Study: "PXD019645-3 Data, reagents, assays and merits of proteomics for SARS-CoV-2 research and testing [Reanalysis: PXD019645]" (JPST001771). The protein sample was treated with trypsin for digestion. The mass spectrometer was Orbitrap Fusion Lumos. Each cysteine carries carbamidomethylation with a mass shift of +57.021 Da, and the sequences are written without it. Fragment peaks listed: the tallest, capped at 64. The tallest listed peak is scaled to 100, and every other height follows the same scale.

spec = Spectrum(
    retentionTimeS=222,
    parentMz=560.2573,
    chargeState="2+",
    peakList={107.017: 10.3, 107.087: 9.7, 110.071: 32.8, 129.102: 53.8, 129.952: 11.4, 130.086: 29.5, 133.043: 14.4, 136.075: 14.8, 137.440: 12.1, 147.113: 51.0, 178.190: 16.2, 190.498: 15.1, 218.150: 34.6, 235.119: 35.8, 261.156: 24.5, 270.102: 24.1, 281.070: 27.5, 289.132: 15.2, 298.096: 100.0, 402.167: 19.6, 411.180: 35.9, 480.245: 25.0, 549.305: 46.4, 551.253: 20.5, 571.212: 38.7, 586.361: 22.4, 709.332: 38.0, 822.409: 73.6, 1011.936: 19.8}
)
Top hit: CHLCPYAAK
Match probability: 99%
Other candidates: none close
Mods: only the fixed ones
Elemental formula: C48H74N14O13S2
Calculated monoisotopic mass: 1118.5001 Da
Mass error: -0.1 ppm
Share of listed intensity explained: 73%
Cleavages seen: 6 of 8
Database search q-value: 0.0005
Observed mass: 1118.500 Da
Peak labels: 298.096: b2 | 822.409: y7 | 129.102: y1-H2O | 147.113: y1 | 549.305: y5 | 571.212: b4 | 709.332: y6 | 411.180: b3 | 218.150: y2 | 110.071: immonium H | 130.086: y1-NH3 | 480.245: y8²⁺ | 270.102: a2 | 551.253: p-H2O²⁺ | 136.075: immonium Y | 133.043: a1